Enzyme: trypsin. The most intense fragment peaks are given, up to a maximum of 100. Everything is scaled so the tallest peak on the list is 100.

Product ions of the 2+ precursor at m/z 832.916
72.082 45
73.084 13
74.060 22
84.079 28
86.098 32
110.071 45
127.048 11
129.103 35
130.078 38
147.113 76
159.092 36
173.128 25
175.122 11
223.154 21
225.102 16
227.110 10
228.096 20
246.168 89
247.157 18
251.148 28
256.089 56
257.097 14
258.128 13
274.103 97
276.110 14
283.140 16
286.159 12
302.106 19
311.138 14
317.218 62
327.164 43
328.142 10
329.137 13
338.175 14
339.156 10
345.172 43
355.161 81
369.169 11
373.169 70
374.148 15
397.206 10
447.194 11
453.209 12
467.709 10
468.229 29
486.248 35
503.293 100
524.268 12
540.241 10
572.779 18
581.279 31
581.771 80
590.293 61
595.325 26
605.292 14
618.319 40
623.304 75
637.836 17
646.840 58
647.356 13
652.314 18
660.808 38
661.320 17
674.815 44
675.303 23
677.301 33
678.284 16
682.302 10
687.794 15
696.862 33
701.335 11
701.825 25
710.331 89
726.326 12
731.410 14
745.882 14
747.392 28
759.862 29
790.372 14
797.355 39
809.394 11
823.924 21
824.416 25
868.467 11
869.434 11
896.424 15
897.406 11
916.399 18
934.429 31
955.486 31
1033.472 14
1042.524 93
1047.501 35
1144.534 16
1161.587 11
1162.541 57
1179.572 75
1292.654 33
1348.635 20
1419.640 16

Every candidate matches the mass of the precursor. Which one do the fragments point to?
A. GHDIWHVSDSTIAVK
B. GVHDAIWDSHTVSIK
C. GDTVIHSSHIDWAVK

GDTVIHSSHIDWAVK, choice C.

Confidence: 0.99
Explained peaks: 72.082 (imm V), 74.060 (imm T), 84.079 (imm K-NH3), 86.098 (imm L/I), 110.071 (imm H), 129.103 (y1-H2O), 147.113 (y1), 159.092 (imm W), 223.154 (internal IH-CO), 251.148 (internal IH), 256.089 (b3-H2O), 257.097 (b3-H2O 13C), 274.103 (b3), 302.106 (internal DW), 317.218 (y3), 338.175 (internal IHS), 345.172 (a4), 355.161 (b4-H2O), 373.169 (b4), 453.209 (internal SHID), 467.709 (b9++), 468.229 (b5-H2O), 486.248 (b5), 503.293 (y4), 524.268 (b10++), 572.779 (b11-H2O++), 581.279 (y10-H2O++), 581.771 (b11++), 590.293 (y10++), 605.292 (b6-H2O), 618.319 (y5), 623.304 (b6), 637.836 (y11-H2O++), 646.840 (y11++), 674.815 (b12++), 701.335 (b13-H2O++), 710.331 (b7), 731.410 (y6), 759.862 (b14++), 797.355 (b8), 823.924 (prec-H2O++), 824.416 (prec-NH3++), 868.467 (y7), 916.399 (b9-H2O), 934.429 (b9), 955.486 (y8), 1042.524 (y9), 1047.501 (b10), 1144.534 (b11-H2O), 1161.587 (y10-H2O), 1162.541 (b11), 1179.572 (y10), 1292.654 (y11), 1348.635 (b12), 1419.640 (b13)